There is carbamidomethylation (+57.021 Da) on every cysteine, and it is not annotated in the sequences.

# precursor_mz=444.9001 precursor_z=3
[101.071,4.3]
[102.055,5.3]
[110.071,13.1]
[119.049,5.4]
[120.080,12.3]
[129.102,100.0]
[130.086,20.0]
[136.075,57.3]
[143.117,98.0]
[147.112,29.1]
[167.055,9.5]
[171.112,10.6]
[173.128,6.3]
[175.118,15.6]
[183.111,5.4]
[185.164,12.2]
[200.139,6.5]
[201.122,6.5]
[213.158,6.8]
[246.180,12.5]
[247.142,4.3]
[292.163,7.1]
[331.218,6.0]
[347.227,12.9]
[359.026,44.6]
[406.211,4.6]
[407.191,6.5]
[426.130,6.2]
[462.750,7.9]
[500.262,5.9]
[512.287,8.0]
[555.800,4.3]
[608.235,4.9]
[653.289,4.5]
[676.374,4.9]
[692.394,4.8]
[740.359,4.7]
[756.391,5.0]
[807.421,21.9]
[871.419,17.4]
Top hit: GLYKDYM(ox)VTVK 99%
Mods: oxidation on M7
Chemical formula: C61H97N13O18S
Calculated mass: 1331.6795 Da
Backbone bonds with an ion: 8 of 10
Source protein: ATP1B (MEDL_63627, A0A8S3V676)
Location: 205-215
Protein's organism: Mytilus edulis
Order not shown by the fragments: G1-L2, M7-V8
Peak labels:
[101.071,4.3] ?
[102.055,5.3] ?
[110.071,13.1] ?
[119.049,5.4] ?
[120.080,12.3] ?
[129.102,100.0] y1-H2O
[130.086,20.0] y1-NH3
[136.075,57.3] Imm-Y
[143.117,98.0] a2
[147.112,29.1] y1
[167.055,9.5] ?
[171.112,10.6] b2
[173.128,6.3] int(VT-CO)
[175.118,15.6] ?
[183.111,5.4] int(VT-H2O)
[185.164,12.2] ?
[200.139,6.5] ?
[201.122,6.5] int(VT)
[213.158,6.8] ?
[246.180,12.5] y2
[247.142,4.3] ?
[292.163,7.1] int(YK)
[331.218,6.0] ?
[347.227,12.9] y3
[359.026,44.6] ?
[406.211,4.6] ?
[407.191,6.5] int(YKD)
[426.130,6.2] int(DYM(ox))
[462.750,7.9] ?
[500.262,5.9] y8++
[512.287,8.0] ?
[555.800,4.3] ?
[608.235,4.9] ?
[653.289,4.5] ?
[676.374,4.9] ?
[692.394,4.8] y6-CH4SO
[740.359,4.7] b6
[756.391,5.0] y6
[807.421,21.9] y7-CH4SO
[871.419,17.4] y7

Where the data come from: organism=Mytilus edulis. The digestion used trypsin. Instrument = Q Exactive.